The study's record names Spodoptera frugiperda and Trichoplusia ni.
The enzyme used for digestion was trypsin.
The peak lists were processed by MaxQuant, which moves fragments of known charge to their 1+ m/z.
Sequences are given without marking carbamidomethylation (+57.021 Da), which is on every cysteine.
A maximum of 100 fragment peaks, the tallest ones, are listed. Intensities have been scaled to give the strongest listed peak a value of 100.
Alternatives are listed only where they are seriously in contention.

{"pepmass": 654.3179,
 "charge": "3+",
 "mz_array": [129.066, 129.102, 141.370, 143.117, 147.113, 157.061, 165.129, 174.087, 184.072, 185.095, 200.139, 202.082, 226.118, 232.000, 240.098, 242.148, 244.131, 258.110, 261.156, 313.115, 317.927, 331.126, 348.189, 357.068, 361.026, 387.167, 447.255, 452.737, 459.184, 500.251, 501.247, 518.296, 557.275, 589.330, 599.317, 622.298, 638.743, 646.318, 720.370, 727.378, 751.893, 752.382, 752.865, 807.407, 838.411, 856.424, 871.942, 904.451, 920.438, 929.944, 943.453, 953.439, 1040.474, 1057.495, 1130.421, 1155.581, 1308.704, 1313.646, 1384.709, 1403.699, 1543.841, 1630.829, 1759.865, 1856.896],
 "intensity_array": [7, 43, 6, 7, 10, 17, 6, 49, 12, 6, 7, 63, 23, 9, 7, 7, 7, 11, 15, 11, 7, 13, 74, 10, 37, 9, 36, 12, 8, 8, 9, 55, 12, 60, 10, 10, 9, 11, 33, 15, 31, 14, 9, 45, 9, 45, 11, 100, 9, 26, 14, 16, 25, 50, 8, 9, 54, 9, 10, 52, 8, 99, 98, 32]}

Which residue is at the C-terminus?
Lysine (K).

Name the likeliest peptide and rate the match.
NSEQVLRDDPSMAAVSNK (firm, 99%)

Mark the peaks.
y1-H2O 129.10; y1 147.11; a2 174.09; b2-H2O 184.07; int. PS 185.10; b2 202.08; int. EQ-H2O 240.10; int. AAV 242.15; y2-NH3 244.13; int. EQ 258.11; y2 261.16; b3-H2O 313.12; b3 331.13; y3 348.19; y4 447.26; y9^2 452.74; b4 459.18; int. LRDD 500.25; y10-H2O^2 501.25; y5 518.30; int. PSMAAV 557.28; y6 589.33; y7 720.37; y14^2 751.89; y8 807.41; y9 904.45; b9-NH3 1040.47; b9 1057.50; y13 1403.70; y15 1630.83; y16 1759.87

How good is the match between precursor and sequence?
-0.1 ppm, based on a calculated m/z of 654.3179.

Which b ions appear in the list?
b2, b3, b4 and b9.

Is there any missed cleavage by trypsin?
missed=1; after R7.